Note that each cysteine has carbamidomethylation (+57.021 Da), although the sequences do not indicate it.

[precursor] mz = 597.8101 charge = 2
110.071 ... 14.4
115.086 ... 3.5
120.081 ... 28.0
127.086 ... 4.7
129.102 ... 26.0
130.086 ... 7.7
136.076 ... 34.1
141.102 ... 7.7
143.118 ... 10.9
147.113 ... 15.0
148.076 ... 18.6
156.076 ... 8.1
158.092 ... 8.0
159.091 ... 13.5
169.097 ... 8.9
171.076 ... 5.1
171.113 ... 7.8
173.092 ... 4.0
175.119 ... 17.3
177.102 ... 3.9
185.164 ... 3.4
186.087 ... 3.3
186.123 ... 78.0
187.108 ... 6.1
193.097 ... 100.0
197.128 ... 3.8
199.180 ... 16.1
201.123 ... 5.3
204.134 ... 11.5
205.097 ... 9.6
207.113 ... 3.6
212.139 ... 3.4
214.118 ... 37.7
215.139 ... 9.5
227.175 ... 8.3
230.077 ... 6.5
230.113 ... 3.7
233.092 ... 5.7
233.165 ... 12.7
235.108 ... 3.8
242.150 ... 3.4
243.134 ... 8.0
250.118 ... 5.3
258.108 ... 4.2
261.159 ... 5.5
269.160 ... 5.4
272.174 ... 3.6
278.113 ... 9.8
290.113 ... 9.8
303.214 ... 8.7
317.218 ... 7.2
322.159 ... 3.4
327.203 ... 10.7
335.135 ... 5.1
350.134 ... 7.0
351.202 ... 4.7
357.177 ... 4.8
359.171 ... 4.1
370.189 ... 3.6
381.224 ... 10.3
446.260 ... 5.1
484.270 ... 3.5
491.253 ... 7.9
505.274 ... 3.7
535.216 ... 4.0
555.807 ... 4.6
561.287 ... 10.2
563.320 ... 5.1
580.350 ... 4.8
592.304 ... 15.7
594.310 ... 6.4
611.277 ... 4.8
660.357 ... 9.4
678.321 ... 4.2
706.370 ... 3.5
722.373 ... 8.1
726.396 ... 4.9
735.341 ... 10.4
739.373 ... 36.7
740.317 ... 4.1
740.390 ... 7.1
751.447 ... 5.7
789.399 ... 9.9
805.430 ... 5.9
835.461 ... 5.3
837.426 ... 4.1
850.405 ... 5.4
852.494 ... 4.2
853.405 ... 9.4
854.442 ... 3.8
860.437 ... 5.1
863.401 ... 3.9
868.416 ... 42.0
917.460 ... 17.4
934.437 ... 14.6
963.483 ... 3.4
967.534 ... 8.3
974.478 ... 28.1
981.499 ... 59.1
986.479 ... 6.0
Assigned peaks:
147.113,y1 +K
303.214,y2 +R
505.274,y4 +SD
592.304,y5 +S
739.373,y6 +F
370.189,y6 2+
868.416,y7 +E
981.499,y8 +L
491.253,y8 2+
214.118,b2 +NV
327.203,b3 +L
129.102,y1-H2O
130.086,y1-NH3
850.405,y7-H2O
963.483,y8-H2O
186.123,a2
120.081,Imm-F
Proposed sequence: NVLEFSSDRK (prob. 99%)
Calculated mass: 1193.6041 Da; Explained intensity: 35%; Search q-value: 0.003; Protein match: Phospholipid-transporting ATPase IB (ATP8A2, C7EXK4); Location: 525-534; Species: Bos taurus; Cleavage: one end was not made by the enzyme

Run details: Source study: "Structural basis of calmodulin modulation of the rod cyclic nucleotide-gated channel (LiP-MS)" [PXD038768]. The biological material was derived from Bos taurus. Rod outer segments in LiP buffer, calmodulin titration, 5 min proteinase K or water, boiled, deoxycholate, TCEP/iodoacetamide, trypsin/Lys-C, C18 cleanup; Easy-nLC 1200 C18 120 min gradient, Orbitrap Exploris 480, 41-window DIA; pooled DDA for library. The sample: material: rod outer segment membranes. Proteolysis was carried out with trypsin. Instrument: Orbitrap Exploris 480, HCD.